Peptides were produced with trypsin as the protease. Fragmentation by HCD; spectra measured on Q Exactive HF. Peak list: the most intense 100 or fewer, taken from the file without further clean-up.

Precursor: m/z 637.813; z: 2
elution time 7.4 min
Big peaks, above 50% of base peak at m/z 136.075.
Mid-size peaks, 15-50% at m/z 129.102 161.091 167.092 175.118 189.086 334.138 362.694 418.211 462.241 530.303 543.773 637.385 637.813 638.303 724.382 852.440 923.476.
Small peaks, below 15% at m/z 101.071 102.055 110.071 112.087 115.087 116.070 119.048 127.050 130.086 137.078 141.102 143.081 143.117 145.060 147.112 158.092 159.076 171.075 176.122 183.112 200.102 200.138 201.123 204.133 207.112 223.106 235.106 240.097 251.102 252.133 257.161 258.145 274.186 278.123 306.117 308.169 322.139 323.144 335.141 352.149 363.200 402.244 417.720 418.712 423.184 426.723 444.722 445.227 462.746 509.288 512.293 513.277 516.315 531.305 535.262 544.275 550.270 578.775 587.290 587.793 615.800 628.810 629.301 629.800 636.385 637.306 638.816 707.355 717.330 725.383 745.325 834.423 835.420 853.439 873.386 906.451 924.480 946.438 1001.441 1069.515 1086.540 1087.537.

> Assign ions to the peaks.
175.118 → y1 +R
274.186 → y2 +V
402.244 → y3 +Q
530.303 → y4 +Q
724.382 → y5 +H(cam)
362.694 → y5++
852.440 → y6 +Q
426.723 → y6++
923.476 → y7 +A
462.241 → y7++
1086.540 → y8 +Y
543.773 → y8++
587.290 → y9++ +S
189.086 → b2 +TS
352.149 → b3 +Y
423.184 → b4 +A
745.325 → b6 +QH(cam)
873.386 → b7 +Q
1001.441 → b8 +Q
158.092 → y1-NH3
257.161 → y2-NH3
512.293 → y4-H2O
513.277 → y4-NH3
707.355 → y5-NH3
835.420 → y6-NH3
418.211 → y6-NH3++
906.451 → y7-NH3
1069.515 → y8-NH3
535.262 → y8-NH3++
578.775 → y9-NH3++
171.075 → b2-H2O
334.138 → b3-H2O
161.091 → a2
717.330 → a6
628.810 → p-H2O++
629.301 → p-NH3++
637.813 → p++
200.102 → AQ internal
207.112 → YA-CO internal
223.106 → SY-CO internal
235.106 → YA internal
251.102 → SY internal
322.139 → SYA internal
323.144 → QH(cam) internal
550.270 → H(cam)QQV internal
101.071 → imm(Q)
110.071 → imm(H)
112.087 → imm(R-NH3)
136.075 → imm(Y)
137.078 → imm(Y) M+1
176.122 → y1 M+1
335.141 → b3-H2O M+1
418.712 → y6-NH3++ M+1
462.746 → y7++ M+1
531.305 → y4 M+1
544.275 → y8++ M+1
587.793 → y9++ M+1
629.800 → p-NH3++ M+1
725.383 → y5 M+1
853.439 → y6 M+1
924.480 → y7 M+1
1087.537 → y8 M+1

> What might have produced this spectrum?
TSYAQH(cam)QQVR
Chance of being right: 90%
Next best: -

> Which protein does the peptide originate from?
Small ribosomal subunit protein eS1 (RPS3A, P61247), residues 153 to 162.

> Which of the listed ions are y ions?
y1, y2, y3, y4, y5, y6, y7, y8 and y9.